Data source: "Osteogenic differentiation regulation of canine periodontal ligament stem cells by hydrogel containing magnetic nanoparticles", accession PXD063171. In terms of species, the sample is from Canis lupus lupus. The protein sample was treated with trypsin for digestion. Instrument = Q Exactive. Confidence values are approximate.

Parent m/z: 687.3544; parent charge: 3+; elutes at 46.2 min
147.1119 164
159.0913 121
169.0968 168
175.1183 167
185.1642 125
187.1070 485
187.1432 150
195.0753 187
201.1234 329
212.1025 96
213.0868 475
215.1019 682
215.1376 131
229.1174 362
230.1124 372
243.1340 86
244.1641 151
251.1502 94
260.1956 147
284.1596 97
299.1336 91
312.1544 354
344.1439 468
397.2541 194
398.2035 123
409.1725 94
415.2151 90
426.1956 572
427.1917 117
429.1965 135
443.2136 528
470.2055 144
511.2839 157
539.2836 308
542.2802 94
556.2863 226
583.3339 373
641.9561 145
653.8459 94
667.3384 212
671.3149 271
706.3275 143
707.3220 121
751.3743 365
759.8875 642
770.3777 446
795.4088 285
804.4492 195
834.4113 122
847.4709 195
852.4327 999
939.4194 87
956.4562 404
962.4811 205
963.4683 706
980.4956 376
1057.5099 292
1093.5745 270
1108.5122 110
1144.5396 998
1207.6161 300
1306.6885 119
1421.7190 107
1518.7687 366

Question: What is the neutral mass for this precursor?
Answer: (m/z − 1.00728) × 3 = 2059.041 Da.

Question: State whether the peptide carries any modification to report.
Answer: No, none.

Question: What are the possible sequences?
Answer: VDIDVPDVNIQGPDWHLK - 99%

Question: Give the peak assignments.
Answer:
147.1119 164 y1
159.0913 121 imm W
169.0968 168 ?
175.1183 167 ?
185.1642 125 ?
187.1070 485 a2
187.1432 150 ?
195.0753 187 ?
201.1234 329 internal DI-CO
212.1025 96 ?
213.0868 475 internal PD
215.1019 682 b2
215.1376 131 ?
229.1174 362 internal DI
230.1124 372 ?
243.1340 86 ?
244.1641 151 ?
251.1502 94 internal HL
260.1956 147 y2
284.1596 97 ?
299.1336 91 ?
312.1544 354 internal DVP
344.1439 468 internal DID
397.2541 194 y3
398.2035 123 y6^2
409.1725 94 ?
415.2151 90 a4
426.1956 572 internal PDVN
427.1917 117 ?
429.1965 135 ?
443.2136 528 b4
470.2055 144 ?
511.2839 157 ?
539.2836 308 internal PDVNI
542.2802 94 b5
556.2863 226 ?
583.3339 373 y4
641.9561 145 ?
653.8459 94 y11^2
667.3384 212 internal PDVNIQ
671.3149 271 ?
706.3275 143 ?
707.3220 121 ?
751.3743 365 y13-NH3^2
759.8875 642 y13^2
770.3777 446 ?
795.4088 285 y6
804.4492 195 ?
834.4113 122 y7-H2O
847.4709 195 ?
852.4327 999 y7
939.4194 87 ?
956.4562 404 ?
962.4811 205 y8-H2O
963.4683 706 y8-NH3
980.4956 376 y8
1057.5099 292 ?
1093.5745 270 y9
1108.5122 110 ?
1144.5396 998 ?
1207.6161 300 y10
1306.6885 119 y11
1421.7190 107 y12
1518.7687 366 y13

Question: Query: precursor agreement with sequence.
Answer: Compared with the calculated m/z (687.3531), the error amounts to +1.9 ppm.